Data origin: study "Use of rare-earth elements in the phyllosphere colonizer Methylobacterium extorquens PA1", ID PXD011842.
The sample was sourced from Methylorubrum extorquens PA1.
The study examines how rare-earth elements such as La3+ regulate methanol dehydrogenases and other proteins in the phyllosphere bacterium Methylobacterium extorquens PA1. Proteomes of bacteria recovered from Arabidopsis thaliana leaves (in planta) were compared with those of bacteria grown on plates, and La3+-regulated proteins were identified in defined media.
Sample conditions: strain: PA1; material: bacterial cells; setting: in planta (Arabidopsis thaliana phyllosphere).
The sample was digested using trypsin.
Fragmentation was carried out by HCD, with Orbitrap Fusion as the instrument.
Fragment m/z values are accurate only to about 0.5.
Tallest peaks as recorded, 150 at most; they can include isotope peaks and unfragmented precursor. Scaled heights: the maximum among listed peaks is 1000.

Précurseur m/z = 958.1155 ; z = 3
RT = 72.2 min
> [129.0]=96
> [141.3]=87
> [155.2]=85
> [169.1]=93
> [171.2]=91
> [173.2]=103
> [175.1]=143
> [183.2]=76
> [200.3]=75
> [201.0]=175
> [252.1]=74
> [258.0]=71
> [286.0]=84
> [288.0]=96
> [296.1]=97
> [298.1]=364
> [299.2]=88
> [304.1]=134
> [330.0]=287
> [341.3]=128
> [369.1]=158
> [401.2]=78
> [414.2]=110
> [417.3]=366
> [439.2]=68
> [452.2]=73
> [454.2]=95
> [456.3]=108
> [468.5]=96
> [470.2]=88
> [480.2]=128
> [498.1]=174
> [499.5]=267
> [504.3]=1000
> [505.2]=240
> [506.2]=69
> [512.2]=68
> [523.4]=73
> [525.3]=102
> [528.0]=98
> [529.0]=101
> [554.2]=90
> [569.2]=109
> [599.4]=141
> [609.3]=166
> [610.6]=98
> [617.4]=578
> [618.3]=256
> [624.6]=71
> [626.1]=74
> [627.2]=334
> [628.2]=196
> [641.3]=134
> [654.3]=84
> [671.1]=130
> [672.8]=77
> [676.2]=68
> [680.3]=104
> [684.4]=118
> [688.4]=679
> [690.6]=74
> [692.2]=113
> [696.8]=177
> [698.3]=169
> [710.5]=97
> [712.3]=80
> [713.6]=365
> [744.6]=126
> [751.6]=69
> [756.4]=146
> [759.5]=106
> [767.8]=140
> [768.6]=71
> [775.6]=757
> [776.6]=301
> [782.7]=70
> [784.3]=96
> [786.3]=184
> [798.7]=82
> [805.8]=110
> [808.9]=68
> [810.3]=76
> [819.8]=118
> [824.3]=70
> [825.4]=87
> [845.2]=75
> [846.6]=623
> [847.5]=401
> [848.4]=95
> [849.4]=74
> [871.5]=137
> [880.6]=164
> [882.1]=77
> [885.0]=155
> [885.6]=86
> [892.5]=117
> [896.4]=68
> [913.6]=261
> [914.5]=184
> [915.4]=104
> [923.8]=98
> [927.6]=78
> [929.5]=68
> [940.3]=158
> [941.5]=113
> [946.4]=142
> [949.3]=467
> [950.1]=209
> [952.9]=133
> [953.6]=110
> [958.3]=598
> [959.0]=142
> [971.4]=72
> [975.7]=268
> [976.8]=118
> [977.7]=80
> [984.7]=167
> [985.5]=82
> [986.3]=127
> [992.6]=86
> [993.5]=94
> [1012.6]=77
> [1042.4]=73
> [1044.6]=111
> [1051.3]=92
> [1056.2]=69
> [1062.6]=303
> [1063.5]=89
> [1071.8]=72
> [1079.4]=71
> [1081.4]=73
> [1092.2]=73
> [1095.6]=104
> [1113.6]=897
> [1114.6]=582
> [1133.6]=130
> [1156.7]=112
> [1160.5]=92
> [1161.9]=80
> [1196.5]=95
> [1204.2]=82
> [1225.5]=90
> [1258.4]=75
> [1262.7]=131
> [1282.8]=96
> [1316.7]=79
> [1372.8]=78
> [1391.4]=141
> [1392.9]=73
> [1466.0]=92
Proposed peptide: AVIGDAGEAEAEPAEAEEASEASAISLER 99%
PTMs: none; Calculated mass: 2871.3258 Da; Precursor error: -0.4 ppm; Bond coverage: 19 of 28; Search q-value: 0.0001; Species: Methylorubrum extorquens; Measured neutral mass: 2871.325 Da; Order taken from the database: A1-V2, I3-G4, A6-E8, A9-E10, P13-A14, E15-E17, L27-E28
Peak assignments: 171.2 [b2], 175.1 [y1], 341.3 [b4], 417.3 [y3], 456.3 [b5], 504.3 [y4], 505.2 [y4 iso1], 599.4 [y5-H2O], 617.4 [y5], 618.3 [y5 iso1], 641.3 [b14++], 688.4 [y6], 713.6 [b8], 756.4 [a9], 775.6 [y7], 776.6 [y7 iso1], 846.6 [y8], 847.5 [y8 iso1], 880.6 [y17++], 913.6 [b10], 914.5 [b10 iso1], 949.3 [b20++], 975.7 [y9], 976.8 [y9 iso1], 984.7 [b11], 985.5 [b11 iso1], 1044.6 [y10-H2O], 1062.6 [y10], 1063.5 [y10 iso1], 1095.6 [b12-H2O], 1113.6 [b12], 1114.6 [b12 iso1], 1133.6 [y11], 1262.7 [y12]